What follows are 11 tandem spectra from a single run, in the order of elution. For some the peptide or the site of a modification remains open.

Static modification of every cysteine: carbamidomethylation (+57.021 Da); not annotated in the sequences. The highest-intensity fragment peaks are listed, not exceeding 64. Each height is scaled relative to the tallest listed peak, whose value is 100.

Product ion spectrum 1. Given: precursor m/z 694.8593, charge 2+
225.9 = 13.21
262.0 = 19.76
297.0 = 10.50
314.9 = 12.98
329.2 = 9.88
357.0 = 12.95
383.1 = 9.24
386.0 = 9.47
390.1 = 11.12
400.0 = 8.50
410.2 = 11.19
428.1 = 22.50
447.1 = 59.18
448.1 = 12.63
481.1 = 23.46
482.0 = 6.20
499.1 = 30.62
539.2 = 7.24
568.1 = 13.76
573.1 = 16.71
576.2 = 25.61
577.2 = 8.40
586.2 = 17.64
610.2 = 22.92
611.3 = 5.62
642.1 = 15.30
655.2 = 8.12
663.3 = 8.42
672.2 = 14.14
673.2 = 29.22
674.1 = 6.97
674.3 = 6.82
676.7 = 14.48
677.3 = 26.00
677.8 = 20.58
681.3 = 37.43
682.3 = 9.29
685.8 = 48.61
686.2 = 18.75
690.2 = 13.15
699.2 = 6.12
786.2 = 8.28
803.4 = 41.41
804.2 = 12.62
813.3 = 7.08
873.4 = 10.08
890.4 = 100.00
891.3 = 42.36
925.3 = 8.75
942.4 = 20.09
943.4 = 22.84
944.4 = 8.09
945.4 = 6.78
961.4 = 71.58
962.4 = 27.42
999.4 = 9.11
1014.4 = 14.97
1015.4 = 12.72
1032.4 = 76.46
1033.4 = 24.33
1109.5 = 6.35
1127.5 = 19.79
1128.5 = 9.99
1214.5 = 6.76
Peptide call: ATAIAASLNEGQSR, 99%
Modified residues: none
Formula: C56H97N19O22
Error: -1.1 ppm
Neutral mass: 1387.704 Da
Peak labels:
* 262.0 = y2
* 329.2 = a4
* 357.0 = b4
* 390.1 = y3
* 410.2 = b5-18
* 428.1 = b5
* 447.1 = y4
* 448.1 = y4 isotope
* 481.1 = b6-18 or y9(2+)
* 499.1 = b6
* 576.2 = y5
* 577.2 = y5 isotope
* 586.2 = b7
* 672.2 = y6-18
* 673.2 = y6-17
* 674.1 = y6-17 isotope
* 681.3 = b8-18
* 682.3 = b8-18 isotope
* 685.8 = p-18(2+)
* 690.2 = y6
* 699.2 = b8
* 803.4 = y7
* 804.2 = y7 isotope
* 813.3 = b9
* 873.4 = y8-17
* 890.4 = y8
* 891.3 = y8 isotope
* 925.3 = b10-17
* 942.4 = b10
* 943.4 = y9-18
* 944.4 = y9-18 isotope
* 961.4 = y9
* 962.4 = y9 isotope
* 999.4 = b11
* 1014.4 = y10-18
* 1032.4 = y10
* 1033.4 = y10 isotope
* 1109.5 = b12-18
* 1127.5 = b12
* 1214.5 = b13

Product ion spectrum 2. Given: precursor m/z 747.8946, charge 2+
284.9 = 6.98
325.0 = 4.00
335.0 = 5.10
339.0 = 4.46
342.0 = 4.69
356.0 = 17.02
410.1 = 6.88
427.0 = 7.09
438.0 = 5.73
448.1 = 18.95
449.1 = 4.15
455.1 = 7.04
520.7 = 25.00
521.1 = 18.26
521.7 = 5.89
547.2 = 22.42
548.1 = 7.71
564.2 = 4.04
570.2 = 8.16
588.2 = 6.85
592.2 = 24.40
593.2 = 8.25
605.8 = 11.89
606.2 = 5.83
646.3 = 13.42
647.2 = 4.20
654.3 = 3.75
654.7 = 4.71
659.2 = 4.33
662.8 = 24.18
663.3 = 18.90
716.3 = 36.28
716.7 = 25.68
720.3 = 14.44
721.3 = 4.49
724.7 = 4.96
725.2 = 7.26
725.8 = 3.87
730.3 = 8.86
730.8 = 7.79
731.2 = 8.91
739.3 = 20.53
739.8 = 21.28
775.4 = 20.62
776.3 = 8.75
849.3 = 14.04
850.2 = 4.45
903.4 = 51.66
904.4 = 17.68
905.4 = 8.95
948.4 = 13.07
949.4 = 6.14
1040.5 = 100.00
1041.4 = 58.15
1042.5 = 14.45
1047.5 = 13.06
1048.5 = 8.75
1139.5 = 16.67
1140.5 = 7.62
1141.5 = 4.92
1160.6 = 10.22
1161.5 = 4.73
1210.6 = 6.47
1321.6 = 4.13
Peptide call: GINAVHQEVVLCR, 99%
Modified residues: only the fixed ones
Formula: C63H107N21O19S
Error: -1.8 ppm
Neutral mass: 1493.775 Da
Peak labels:
* 335.0 = y2
* 339.0 = b4-17
* 356.0 = b4
* 438.0 = b5-17
* 448.1 = y3
* 449.1 = y3 isotope
* 455.1 = b5
* 520.7 = y8(2+)
* 547.2 = y4
* 548.1 = y4 isotope
* 564.2 = a6
* 570.2 = y9(2+)
* 592.2 = b6
* 593.2 = b6 isotope
* 605.8 = y10(2+)
* 646.3 = y5
* 647.2 = y5 isotope
* 662.8 = y11(2+)
* 720.3 = b7
* 721.3 = b7 isotope
* 739.8 = p-17(2+)
* 775.4 = y6
* 776.3 = y6 isotope
* 849.3 = b8
* 850.2 = b8 isotope
* 903.4 = y7
* 904.4 = y7 isotope
* 948.4 = b9
* 949.4 = b9 isotope
* 1040.5 = y8
* 1041.4 = y8 isotope
* 1047.5 = b10
* 1048.5 = b10 isotope
* 1139.5 = y9
* 1140.5 = y9 isotope
* 1160.6 = b11
* 1161.5 = b11 isotope
* 1210.6 = y10

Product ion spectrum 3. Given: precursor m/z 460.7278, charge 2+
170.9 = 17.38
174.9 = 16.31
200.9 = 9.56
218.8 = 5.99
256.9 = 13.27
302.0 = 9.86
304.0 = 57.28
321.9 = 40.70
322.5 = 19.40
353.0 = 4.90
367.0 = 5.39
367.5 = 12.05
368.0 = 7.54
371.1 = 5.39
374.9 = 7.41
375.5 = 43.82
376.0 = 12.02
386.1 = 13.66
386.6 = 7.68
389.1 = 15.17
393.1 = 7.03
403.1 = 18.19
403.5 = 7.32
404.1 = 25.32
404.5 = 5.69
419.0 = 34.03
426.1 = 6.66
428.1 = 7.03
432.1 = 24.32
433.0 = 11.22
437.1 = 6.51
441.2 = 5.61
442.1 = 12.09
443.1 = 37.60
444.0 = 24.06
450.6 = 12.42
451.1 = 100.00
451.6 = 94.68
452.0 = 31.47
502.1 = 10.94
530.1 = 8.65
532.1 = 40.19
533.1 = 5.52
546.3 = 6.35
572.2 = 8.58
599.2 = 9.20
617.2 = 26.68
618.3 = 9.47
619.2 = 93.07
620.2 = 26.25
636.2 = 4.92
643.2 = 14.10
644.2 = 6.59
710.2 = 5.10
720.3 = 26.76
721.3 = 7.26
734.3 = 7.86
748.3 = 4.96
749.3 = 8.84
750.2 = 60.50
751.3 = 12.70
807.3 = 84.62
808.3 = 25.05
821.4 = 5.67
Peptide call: IGMSLDER, 50%; or LGMSLDER, 50%
The sequence fits with Ile and with Leu.
Neutral mass: 919.441 Da
Peak labels for the first candidate:
* 170.9 = b2
* 174.9 = y1
* 302.0 = b3
* 304.0 = y2
* 371.1 = b4-18
* 375.5 = y6(2+)
* 389.1 = b4
* 404.1 = y7(2+)
* 419.0 = y3
* 451.6 = p-18(2+)
* 502.1 = b5
* 532.1 = y4
* 533.1 = y4 isotope
* 599.2 = b6-18
* 617.2 = b6
* 618.3 = b6 isotope
* 619.2 = y5
* 620.2 = y5 isotope
* 750.2 = y6
* 751.3 = y6 isotope
* 807.3 = y7
* 808.3 = y7 isotope

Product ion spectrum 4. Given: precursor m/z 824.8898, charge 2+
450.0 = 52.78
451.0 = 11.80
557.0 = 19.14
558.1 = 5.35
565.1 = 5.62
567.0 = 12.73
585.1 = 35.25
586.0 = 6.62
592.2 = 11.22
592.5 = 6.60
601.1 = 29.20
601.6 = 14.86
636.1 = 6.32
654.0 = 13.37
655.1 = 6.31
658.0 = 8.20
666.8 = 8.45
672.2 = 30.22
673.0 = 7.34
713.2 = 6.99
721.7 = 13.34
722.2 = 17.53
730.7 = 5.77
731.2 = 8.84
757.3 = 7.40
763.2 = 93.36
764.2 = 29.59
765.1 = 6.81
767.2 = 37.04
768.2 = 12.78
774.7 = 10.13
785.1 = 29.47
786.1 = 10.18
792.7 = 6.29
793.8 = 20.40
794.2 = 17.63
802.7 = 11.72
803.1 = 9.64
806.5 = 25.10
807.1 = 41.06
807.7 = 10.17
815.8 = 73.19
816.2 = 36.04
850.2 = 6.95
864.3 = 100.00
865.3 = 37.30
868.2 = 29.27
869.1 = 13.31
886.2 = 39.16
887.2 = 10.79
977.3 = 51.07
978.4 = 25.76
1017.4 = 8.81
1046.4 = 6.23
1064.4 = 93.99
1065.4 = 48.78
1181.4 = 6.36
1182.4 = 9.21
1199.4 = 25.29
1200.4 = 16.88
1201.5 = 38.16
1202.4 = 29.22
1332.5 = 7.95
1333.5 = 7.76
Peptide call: TSQMHSITPTDFAGR, 99%
Modified residues: none
Formula: C69H109N21O24S
Error: -1.5 ppm
Neutral mass: 1647.765 Da
Peak labels:
* 450.0 = y4
* 451.0 = y4 isotope
* 557.0 = a5
* 565.1 = y5
* 567.0 = b5-18
* 585.1 = b5
* 586.0 = b5 isotope
* 601.1 = y11(2+)
* 654.0 = b6-18
* 666.8 = y12(2+)
* 672.2 = b6
* 673.0 = b6 isotope
* 731.2 = y13(2+)
* 757.3 = a7
* 763.2 = y7
* 764.2 = y7 isotope
* 767.2 = b7-18
* 774.7 = y14(2+)
* 785.1 = b7
* 786.1 = b7 isotope
* 815.8 = p-18(2+)
* 864.3 = y8
* 865.3 = y8 isotope
* 868.2 = b8-18
* 869.1 = b8-18 isotope
* 886.2 = b8
* 887.2 = b8 isotope
* 977.3 = y9
* 978.4 = y9 isotope
* 1046.4 = y10-18
* 1064.4 = y10
* 1065.4 = y10 isotope
* 1181.4 = b11-18
* 1199.4 = b11
* 1200.4 = b11 isotope
* 1201.5 = y11
* 1202.4 = y11 isotope
* 1332.5 = y12
* 1333.5 = y12 isotope

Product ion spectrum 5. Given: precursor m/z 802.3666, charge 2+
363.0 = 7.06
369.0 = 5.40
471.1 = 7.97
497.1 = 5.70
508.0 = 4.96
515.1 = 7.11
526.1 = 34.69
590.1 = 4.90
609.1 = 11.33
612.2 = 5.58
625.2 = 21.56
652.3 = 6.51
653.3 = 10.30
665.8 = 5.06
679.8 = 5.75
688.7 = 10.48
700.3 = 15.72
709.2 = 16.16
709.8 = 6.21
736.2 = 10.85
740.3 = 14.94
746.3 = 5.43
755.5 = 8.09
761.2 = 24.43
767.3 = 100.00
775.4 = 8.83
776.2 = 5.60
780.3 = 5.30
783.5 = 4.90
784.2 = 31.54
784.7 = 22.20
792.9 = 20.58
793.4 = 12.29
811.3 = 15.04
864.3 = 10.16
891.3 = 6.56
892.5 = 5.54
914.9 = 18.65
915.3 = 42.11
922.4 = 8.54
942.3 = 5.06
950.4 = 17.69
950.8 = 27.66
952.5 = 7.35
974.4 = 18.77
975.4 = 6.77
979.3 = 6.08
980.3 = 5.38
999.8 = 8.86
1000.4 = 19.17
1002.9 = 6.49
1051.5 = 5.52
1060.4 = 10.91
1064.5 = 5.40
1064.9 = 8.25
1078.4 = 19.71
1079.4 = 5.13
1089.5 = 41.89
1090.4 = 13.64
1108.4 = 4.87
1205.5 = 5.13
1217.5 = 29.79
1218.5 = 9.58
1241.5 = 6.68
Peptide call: GESLQDYWVYTDK, 99%
Modified residues: none
Formula: C73H102N16O25
Error: -1.0 ppm
Neutral mass: 1602.719 Da
Peak labels:
* 363.0 = y3
* 369.0 = b4-18
* 497.1 = b5-18
* 515.1 = b5
* 526.1 = y4
* 609.1 = y9(2+)
* 612.2 = b6-18
* 625.2 = y5
* 665.8 = y10(2+)
* 700.3 = y11-18(2+)
* 709.2 = y11(2+)
* 793.4 = p-18(2+)
* 811.3 = y6
* 974.4 = y7
* 975.4 = y7 isotope
* 979.3 = b8
* 1060.4 = b9-18
* 1078.4 = b9
* 1079.4 = b9 isotope
* 1089.5 = y8
* 1090.4 = y8 isotope
* 1217.5 = y9
* 1218.5 = y9 isotope
* 1241.5 = b10

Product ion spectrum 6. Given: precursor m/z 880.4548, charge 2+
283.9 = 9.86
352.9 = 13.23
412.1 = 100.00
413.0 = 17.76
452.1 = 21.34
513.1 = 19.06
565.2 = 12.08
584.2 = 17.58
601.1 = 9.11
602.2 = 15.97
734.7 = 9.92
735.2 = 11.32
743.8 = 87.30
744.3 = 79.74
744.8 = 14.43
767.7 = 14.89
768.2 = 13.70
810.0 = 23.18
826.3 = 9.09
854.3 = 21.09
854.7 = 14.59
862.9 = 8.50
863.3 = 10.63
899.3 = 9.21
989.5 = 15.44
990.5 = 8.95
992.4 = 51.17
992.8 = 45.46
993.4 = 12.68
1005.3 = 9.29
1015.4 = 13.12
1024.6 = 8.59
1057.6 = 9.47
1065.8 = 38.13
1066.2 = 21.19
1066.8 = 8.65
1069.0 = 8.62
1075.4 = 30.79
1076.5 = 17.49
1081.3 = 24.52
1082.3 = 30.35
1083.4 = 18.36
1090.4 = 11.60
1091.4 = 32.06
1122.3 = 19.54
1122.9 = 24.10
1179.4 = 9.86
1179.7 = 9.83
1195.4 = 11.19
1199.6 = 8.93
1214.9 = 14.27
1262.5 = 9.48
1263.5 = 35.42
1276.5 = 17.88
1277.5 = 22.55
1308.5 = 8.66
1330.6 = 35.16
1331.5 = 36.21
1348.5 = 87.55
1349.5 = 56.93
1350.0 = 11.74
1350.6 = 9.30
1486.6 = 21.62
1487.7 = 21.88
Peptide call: SWPIWTYAEITPPAK, 99%
Modified residues: none
Formula: C86H122N18O22
Error: -1.7 ppm
Neutral mass: 1758.895 Da
Peak labels:
* 352.9 = b3-18
* 412.1 = y4
* 413.0 = y4 isotope
* 513.1 = y5
* 743.8 = y13(2+)
* 826.3 = y8
* 989.5 = y9
* 990.5 = y9 isotope
* 1005.3 = b8
* 1090.4 = y10
* 1276.5 = y11
* 1330.6 = b11-18
* 1348.5 = b11
* 1349.5 = b11 isotope
* 1486.6 = y13
* 1487.7 = y13 isotope

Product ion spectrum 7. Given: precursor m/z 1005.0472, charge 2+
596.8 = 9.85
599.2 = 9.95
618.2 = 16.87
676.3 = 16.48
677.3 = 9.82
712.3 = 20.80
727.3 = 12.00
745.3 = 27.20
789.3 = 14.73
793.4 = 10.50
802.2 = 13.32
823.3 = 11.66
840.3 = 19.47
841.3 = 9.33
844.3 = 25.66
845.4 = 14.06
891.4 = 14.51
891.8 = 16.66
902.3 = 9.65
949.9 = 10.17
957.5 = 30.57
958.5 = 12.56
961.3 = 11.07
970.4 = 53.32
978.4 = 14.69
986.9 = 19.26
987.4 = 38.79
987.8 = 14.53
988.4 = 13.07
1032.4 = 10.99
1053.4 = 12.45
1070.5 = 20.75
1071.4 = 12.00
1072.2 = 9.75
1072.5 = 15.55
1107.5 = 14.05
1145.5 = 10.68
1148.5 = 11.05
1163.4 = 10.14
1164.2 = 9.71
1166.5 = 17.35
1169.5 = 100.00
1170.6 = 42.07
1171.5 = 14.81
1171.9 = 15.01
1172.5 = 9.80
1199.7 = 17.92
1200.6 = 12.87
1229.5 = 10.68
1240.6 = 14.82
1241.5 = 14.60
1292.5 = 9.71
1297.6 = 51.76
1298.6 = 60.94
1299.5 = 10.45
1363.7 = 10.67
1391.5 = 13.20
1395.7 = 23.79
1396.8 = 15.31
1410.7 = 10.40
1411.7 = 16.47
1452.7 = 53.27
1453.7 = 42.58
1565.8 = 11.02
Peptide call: QVEELIGAPVALLSTSPER, 99%
Modified residues: none
Formula: C88H149N23O30
Error: -2.1 ppm
Neutral mass: 2008.080 Da
Peak labels:
* 599.2 = b5
* 676.3 = y6
* 712.3 = b6
* 789.3 = y7
* 823.3 = b8-17
* 840.3 = b8
* 841.3 = b8 isotope
* 891.4 = y17(2+)
* 902.3 = y8
* 1072.5 = y10
* 1107.5 = b11
* 1169.5 = y11
* 1170.6 = y11 isotope
* 1240.6 = y12
* 1241.5 = y12 isotope
* 1297.6 = y13
* 1410.7 = y14

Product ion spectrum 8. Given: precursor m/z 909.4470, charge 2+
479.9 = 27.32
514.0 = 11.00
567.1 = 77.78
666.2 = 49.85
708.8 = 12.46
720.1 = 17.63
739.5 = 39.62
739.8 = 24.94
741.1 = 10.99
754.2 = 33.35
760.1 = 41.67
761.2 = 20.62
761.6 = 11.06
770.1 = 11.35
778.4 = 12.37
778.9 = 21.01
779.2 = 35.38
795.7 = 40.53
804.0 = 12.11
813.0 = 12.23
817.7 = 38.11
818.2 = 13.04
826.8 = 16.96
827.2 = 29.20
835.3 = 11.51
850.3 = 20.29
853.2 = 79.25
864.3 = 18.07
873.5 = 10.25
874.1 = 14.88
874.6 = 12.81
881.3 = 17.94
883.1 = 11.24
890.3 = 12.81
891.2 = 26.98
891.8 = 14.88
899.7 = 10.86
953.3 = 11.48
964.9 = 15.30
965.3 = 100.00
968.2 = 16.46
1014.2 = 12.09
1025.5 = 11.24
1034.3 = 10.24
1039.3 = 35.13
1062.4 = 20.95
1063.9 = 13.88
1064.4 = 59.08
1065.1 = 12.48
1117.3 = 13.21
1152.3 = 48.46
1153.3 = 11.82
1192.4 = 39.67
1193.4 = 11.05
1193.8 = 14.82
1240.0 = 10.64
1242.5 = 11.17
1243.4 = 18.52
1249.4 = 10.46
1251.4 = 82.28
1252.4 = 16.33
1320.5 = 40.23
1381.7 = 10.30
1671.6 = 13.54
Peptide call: [-17.0265]-QDISAQQVDALVEQYK, 99%
Modified residues: cyclisation to pyroglutamate on the N-terminus
Formula: C79H124N20O29
Error: -2.7 ppm
Neutral mass: 1816.879 Da
Peak labels:
* 479.9 = b5-18
* 567.1 = y4
* 666.2 = y5
* 739.5 = y13(2+)
* 754.2 = b7
* 779.2 = y6
* 835.3 = b8-18
* 850.3 = y7
* 853.2 = b8
* 965.3 = y8
* 968.2 = b9
* 1039.3 = b10
* 1064.4 = y9
* 1152.3 = b11
* 1153.3 = b11 isotope
* 1192.4 = y10
* 1193.4 = y10 isotope
* 1251.4 = b12
* 1252.4 = b12 isotope
* 1320.5 = y11
* 1671.6 = b15

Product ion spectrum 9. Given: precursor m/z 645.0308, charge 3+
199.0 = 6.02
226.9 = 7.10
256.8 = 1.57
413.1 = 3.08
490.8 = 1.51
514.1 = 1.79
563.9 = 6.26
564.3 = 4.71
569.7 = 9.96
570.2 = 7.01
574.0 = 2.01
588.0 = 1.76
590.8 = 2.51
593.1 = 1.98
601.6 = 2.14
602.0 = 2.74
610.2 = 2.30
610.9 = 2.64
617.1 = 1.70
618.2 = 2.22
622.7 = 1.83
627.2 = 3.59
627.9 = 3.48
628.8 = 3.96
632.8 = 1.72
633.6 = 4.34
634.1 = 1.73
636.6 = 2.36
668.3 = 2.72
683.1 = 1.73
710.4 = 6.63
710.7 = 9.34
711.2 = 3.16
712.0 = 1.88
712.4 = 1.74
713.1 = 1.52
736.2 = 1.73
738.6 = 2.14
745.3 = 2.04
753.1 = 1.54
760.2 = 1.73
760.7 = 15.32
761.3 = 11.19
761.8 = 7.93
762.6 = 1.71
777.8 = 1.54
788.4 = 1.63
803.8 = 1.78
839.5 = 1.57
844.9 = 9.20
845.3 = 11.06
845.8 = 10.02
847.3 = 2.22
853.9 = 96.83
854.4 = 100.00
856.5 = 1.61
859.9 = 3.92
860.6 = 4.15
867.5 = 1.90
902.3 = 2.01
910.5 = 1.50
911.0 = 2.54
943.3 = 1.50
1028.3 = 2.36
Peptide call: LIWTYFEALKPDVLPK, 99%
Modified residues: none
Formula: C96H145N19O23
Error: -2.8 ppm
Neutral mass: 1932.071 Da
Peak labels:
* 569.7 = b9(2+) or y14(3+)
* 633.6 = b10(2+)
* 668.3 = y6
* 710.7 = y12(2+)
* 760.7 = y13(2+)
* 845.8 = b14(2+)
* 854.4 = y14(2+)

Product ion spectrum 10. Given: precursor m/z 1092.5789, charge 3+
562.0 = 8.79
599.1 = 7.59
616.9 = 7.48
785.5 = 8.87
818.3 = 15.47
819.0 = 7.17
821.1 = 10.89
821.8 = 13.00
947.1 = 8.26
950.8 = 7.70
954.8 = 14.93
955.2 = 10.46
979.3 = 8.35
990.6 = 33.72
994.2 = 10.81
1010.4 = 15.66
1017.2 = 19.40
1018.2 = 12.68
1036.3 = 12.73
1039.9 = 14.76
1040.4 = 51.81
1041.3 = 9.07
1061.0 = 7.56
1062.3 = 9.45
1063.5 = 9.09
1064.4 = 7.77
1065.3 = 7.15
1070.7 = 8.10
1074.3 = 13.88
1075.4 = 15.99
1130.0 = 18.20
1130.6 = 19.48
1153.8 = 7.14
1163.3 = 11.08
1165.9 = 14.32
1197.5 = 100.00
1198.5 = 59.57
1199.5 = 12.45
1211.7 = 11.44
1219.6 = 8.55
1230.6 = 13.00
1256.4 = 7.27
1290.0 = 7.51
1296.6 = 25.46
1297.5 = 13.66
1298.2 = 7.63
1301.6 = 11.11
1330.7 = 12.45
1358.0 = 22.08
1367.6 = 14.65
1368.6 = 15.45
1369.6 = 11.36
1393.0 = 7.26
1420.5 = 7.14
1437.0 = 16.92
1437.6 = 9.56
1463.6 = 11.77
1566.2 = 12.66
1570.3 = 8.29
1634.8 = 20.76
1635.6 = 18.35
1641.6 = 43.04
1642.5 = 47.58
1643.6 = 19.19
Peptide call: EGFAIVAEEAPAAGGEAAPAVAVPIAQLLASADAK, 90%
Modified residues: none
Formula: C146H235N37O48
Error: +1.9 ppm
Neutral mass: 3274.715 Da
Peak labels:
* 562.0 = y6
* 818.3 = y17(2+)
* 821.8 = b18(2+)
* 954.8 = b21(2+)
* 990.6 = b22(2+)
* 1010.4 = y22(2+)
* 1017.2 = b10
* 1018.2 = b10 isotope
* 1040.4 = b23(2+)
* 1130.0 = y25(2+)
* 1165.9 = y26(2+)
* 1197.5 = y12
* 1198.5 = y12 isotope
* 1256.4 = b13
* 1296.6 = y13
* 1297.5 = y13 isotope
* 1358.0 = b29(2+)
* 1367.6 = y14
* 1368.6 = y14 isotope
* 1393.0 = b30(2+)
* 1634.8 = y17
* 1641.6 = b18
* 1642.5 = b18 isotope

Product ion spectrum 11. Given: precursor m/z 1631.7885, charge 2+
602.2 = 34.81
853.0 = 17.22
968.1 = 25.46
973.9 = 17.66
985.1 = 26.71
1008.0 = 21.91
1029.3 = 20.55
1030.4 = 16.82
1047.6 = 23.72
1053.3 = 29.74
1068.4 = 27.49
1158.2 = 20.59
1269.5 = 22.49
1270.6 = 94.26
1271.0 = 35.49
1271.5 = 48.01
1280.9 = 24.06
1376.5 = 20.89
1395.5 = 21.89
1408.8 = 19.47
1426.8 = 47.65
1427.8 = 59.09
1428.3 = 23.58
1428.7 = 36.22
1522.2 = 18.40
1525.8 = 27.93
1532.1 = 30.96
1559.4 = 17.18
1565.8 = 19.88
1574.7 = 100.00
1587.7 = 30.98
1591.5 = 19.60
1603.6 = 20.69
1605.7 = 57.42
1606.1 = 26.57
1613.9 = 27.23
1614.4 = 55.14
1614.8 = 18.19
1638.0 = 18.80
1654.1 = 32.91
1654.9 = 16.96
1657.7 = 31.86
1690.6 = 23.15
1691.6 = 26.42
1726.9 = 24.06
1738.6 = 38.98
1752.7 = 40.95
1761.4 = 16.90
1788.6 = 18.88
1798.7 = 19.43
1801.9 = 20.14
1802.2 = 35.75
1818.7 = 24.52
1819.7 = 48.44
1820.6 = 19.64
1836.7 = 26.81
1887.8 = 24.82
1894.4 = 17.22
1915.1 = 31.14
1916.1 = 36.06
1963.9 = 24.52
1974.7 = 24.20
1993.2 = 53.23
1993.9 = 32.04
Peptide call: DSGNVDYYATFDNFQVGVLQAGSIVDGLGLK, 90%
Modified residues: none
Formula: C146H220N36O49
Error: -6.3 ppm
Neutral mass: 3261.562 Da
Peak labels:
* 602.2 = y6
* 1068.4 = b10-18
* 1270.6 = y13
* 1408.8 = y15-18
* 1426.8 = y15
* 1525.8 = y16
* 1574.7 = y30(2+)
* 1591.5 = b14-18
* 1654.1 = y17
* 1654.9 = y17 isotope
* 1818.7 = b16-18
* 1836.7 = b16
* 1915.1 = y19
* 1916.1 = y19 isotope

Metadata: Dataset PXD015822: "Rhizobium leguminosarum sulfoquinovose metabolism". Material from Rhizobium cf. leguminosarum was analysed. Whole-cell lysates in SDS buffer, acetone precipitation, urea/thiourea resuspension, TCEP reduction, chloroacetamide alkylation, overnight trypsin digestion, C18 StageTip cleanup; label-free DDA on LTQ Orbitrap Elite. The digest was prepared with trypsin. Instrument: LTQ Orbitrap Elite; fragmentation: CID. MS2 resolution: low (0.5 m/z tolerance).